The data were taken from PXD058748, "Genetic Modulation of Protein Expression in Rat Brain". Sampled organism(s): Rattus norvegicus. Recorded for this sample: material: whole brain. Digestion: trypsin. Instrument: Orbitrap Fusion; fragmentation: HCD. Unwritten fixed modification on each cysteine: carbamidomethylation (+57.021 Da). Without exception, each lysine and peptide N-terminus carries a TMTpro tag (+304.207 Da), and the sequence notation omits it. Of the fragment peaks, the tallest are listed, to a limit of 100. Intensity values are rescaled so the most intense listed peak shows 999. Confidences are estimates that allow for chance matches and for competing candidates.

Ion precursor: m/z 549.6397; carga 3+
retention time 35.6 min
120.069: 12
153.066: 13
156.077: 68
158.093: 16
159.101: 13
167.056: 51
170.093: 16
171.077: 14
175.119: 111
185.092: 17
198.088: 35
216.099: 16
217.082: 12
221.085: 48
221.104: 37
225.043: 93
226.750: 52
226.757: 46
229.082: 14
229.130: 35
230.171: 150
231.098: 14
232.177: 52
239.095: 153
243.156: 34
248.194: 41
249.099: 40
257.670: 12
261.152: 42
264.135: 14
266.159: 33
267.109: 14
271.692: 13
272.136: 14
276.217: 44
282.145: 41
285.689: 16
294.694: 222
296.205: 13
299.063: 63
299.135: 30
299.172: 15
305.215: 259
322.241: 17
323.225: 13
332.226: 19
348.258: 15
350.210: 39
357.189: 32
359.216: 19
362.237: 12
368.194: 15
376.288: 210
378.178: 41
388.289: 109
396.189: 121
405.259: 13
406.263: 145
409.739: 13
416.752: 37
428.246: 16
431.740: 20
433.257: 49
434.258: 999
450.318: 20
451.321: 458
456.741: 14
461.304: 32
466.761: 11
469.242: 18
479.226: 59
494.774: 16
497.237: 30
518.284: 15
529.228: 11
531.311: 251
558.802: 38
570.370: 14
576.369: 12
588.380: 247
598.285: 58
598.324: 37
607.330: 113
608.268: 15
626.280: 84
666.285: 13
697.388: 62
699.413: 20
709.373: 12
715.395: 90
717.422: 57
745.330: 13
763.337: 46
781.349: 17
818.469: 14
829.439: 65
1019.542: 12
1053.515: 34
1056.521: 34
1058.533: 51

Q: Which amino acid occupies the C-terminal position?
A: Lysine, K.

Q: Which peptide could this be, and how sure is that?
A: EPPSNTEHK
Confidence: 0.99

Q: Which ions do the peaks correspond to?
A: b1 at 434.26 | y1 at 451.32 | tag ion at 305.22 | b2 at 531.31 | y2 at 588.38 | y2(2+) at 294.69 | a1 at 406.26 | internal PPSN at 396.19 | y8(2+) at 607.33 | b4 at 715.40 | internal PPSNTE at 626.28 | b5 at 829.44 | b4-18 at 697.39 | y3 at 717.42 | internal PPS at 282.15 | internal EH-18 at 249.10 | y3-18(2+) at 350.21 | y7(2+) at 558.80 | y8-18(2+) at 598.32 | internal NT-18 at 198.09 | internal PPSNT at 497.24 | internal PSN at 299.14 | y3-18 at 699.41 | y3(2+) at 359.22 | internal PS at 185.09 | internal NT at 216.10 | internal EH at 267.11 | y4 at 818.47 | internal PPS-18 at 264.14 | internal TE at 231.10 | y2-18 at 570.37 | y4(2+) at 409.74 | internal PSNTEH at 666.29 | y6 at 1019.54 | y5(2+) at 466.76 | internal PSNTE at 529.23

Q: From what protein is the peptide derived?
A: ABC-type oligopeptide transporter ABCB9 (Abcb9, Q9QYJ4), residues 753 to 761.

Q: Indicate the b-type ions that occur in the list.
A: b1, b2, b4 and b5.